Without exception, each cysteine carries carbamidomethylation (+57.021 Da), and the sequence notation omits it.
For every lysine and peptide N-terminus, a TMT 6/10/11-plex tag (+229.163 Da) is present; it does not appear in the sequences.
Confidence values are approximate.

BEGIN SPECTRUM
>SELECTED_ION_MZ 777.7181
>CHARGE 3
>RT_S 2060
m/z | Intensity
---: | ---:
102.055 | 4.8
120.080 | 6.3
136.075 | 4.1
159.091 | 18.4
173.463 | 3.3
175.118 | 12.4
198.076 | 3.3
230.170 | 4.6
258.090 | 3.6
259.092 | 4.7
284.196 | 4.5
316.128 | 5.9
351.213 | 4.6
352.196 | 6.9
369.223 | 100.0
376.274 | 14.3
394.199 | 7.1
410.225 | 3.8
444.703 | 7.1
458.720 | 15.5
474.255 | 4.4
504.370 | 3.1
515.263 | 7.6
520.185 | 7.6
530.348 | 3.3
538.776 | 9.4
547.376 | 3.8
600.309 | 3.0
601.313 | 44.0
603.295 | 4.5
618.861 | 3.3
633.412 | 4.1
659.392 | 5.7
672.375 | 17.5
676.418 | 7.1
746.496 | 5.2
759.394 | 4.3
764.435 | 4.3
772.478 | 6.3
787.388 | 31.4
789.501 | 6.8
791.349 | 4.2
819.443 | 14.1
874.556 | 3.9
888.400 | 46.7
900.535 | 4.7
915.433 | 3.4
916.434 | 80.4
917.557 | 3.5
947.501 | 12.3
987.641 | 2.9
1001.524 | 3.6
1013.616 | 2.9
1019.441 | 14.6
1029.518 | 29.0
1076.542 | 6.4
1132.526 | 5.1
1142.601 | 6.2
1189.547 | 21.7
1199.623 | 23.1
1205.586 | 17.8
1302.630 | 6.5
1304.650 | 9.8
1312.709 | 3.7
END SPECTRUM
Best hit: GEGQWEILGIMPCFDPPR (99%)
Mods: only the fixed ones | Calculated mass: 2330.1390 Da | Cleavages seen: 11 of 17 | Protein match: Plasma membrane ATPase (CTHT_0008510, G0S027) | Residues: 517-534 | Organism: Chaetomium thermophilum | Neutral mass: 2330.132 Da
Interpreted peaks: [(175.12, "y1"), (369.22, "y3"), (791.35, "y6"), (888.40, "y7"), (444.70, "y7(2+)"), (1019.44, "y8"), (1132.53, "y9"), (1189.55, "y10"), (1302.63, "y11"), (601.31, "b4"), (787.39, "b5"), (916.43, "b6"), (1029.52, "b7"), (1142.60, "b8"), (1199.62, "b9"), (1312.71, "b10"), (351.21, "y3-H2O"), (352.20, "y3-NH3"), (759.39, "a5"), (1001.52, "a7"), (258.09, "internal-PC"), (284.20, "internal-ILG"), (316.13, "internal-WE"), (520.19, "internal-PCFD"), (102.06, "imm E"), (120.08, "imm F"), (159.09, "imm W"), (230.17, "whole tag")]

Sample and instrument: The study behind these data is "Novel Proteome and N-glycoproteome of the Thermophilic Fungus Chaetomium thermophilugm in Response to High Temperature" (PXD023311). organism=Thermochaetoides thermophila. Conditions of this sample: strain: CGMCC 3.17990; material: mycelium; medium: CCM medium; time: 3 days growth; temperature: 30, 50 and 55 °C mixed in one TMT set; fraction: 6. Protein cleavage by trypsin. Acquired on Q Exactive Plus with HCD.